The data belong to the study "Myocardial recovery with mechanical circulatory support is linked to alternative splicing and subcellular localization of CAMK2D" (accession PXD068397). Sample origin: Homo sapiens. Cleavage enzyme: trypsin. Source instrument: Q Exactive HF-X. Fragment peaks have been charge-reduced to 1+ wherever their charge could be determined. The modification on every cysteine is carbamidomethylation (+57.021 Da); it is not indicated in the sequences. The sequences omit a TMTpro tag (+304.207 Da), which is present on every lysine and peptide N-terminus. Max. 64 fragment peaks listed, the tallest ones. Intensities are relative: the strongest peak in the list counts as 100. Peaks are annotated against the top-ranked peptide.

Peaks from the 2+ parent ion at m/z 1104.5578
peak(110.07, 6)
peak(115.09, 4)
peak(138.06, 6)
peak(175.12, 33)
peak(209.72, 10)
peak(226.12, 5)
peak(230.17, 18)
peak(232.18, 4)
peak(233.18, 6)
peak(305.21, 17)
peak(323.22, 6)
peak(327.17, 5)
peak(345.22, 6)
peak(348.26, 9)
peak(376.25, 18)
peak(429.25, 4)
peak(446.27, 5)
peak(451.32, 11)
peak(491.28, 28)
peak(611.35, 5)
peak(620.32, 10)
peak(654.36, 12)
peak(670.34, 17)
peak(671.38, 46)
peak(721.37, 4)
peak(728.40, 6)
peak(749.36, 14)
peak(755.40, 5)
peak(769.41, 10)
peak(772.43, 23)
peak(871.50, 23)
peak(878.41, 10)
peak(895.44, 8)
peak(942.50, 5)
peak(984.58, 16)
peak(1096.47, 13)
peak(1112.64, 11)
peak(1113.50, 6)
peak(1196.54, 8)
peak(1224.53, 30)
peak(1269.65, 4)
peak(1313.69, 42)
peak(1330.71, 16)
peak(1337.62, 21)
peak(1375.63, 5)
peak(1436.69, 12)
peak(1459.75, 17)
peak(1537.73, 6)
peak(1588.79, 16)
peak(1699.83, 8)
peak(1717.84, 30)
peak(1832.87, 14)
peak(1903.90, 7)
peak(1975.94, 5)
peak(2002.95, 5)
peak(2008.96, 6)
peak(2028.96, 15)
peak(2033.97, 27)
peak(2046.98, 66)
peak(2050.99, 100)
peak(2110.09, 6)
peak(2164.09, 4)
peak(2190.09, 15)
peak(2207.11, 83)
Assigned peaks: 175.12: y1 | 226.12: int PQ | 305.21: whole tag | 327.17: int TPQ | 345.22: y3 | 348.26: a1 | 376.25: b1 | 429.25: y4-NH3 | 446.27: y4 | 491.28: b2 | 620.32: b3 | 654.36: y6-NH3 | 671.38: y6 | 721.37: y12-H2O++ | 749.36: b4 | 755.40: y7-NH3 | 772.43: y7 | 871.50: y8 | 878.41: b5 | 984.58: y9 | 1096.47: b6 | 1112.64: y10 | 1196.54: a7 | 1224.53: b7 | 1313.69: y11-NH3 | 1330.71: y11 | 1337.62: b8 | 1436.69: b9 | 1459.75: y12 | 1537.73: b10 | 1588.79: y13 | 1699.83: y14-H2O | 1717.84: y14 | 1832.87: y15 | 1903.90: b14-NH3
Peptide: ADEEEW[+31.9898]QIVTPQTGLR [0.90]
Elemental formula: C89[13C]7H151N23[15N]2O34 | Mass error: -0.9 ppm | Taxon: Homo sapiens